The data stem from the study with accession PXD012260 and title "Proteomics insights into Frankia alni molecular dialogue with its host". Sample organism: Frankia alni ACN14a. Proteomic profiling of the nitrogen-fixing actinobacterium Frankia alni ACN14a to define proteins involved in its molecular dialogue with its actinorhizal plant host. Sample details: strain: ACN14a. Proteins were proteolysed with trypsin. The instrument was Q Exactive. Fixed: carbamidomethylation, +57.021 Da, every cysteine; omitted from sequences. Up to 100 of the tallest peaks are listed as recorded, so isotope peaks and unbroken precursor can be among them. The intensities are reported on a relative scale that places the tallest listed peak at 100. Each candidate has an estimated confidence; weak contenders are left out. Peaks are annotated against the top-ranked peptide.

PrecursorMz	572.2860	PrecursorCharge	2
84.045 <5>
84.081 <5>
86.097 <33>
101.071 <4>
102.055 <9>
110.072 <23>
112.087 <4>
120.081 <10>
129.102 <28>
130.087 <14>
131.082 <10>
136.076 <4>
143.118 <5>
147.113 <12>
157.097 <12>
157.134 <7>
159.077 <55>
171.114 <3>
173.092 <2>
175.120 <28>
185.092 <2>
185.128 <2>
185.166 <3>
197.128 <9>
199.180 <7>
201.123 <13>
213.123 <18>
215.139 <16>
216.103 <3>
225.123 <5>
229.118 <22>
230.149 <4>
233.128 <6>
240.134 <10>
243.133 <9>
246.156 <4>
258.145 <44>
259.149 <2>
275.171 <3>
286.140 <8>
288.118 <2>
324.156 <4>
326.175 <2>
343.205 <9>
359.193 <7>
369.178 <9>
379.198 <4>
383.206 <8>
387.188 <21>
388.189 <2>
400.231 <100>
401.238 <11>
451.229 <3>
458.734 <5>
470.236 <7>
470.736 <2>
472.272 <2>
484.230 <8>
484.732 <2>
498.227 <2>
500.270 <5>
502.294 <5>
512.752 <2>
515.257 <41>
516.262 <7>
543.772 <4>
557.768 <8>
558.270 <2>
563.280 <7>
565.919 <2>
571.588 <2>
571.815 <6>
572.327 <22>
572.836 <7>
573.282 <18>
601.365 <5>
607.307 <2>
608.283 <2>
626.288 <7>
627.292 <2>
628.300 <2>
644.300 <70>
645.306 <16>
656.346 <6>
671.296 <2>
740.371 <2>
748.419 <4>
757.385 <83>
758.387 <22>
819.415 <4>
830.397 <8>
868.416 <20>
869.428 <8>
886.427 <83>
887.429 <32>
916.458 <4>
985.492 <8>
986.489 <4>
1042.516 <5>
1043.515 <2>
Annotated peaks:
| m/z | ion |
|---|---|
| 175.12 | y1+ |
| 246.16 | y2+ |
| 343.21 | y3+ |
| 400.23 | y4+ |
| 515.26 | y5+ |
| 644.30 | y6+ |
| 757.39 | y7+ |
| 379.20 | y7++ |
| 886.43 | y8+ |
| 985.49 | y9+ |
| 1042.52 | y10+ |
| 159.08 | b2+ |
| 258.15 | b3+ |
| 387.19 | b4+ |
| 500.27 | b5+ |
| 383.21 | y4-NH3+ |
| 498.23 | y5-NH3+ |
| 626.29 | y6-H2O+ |
| 868.42 | y8-H2O+ |
| 512.75 | y10-H2O++ |
| 240.13 | b3-H2O+ |
| 369.18 | b4-H2O+ |
| 131.08 | a2+ |
| 230.15 | a3+ |
| 359.19 | a4+ |
| 563.28 | parent-H2O++ |
| 129.10 | internal GV-CO |
| 157.10 | internal GV |
| 201.12 | internal VE-CO |
| 215.14 | internal EL-CO |
| 225.12 | internal EL-H2O |
| 229.12 | internal VE |
| 243.13 | internal EL |
| 286.14 | internal GVE |
| 84.05 | Imm-E-H2O |
| 86.10 | Imm-L/I |
| 102.06 | Imm-E |
| 112.09 | Imm-R-NH3 |
| 259.15 | b3+ 13C |
| 388.19 | b4+ 13C |
| 401.24 | y4+ 13C |
| 516.26 | y5+ 13C |
| 627.29 | y6-H2O+ 13C |
| 645.31 | y6+ 13C |
| 758.39 | y7+ 13C |
| 887.43 | y8+ 13C |
| 986.49 | y9+ 13C |
| 1043.52 | y10+ 13C |
Ranked matches: {"TGVELEDGPAR": 0.99}
Mods: none; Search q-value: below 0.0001; Protein: Pseudouridine synthase (rluB, Q0RNI8); Protein's organism: Frankia alni; Precursor neutral mass: 1142.557 Da; Order taken from the database: none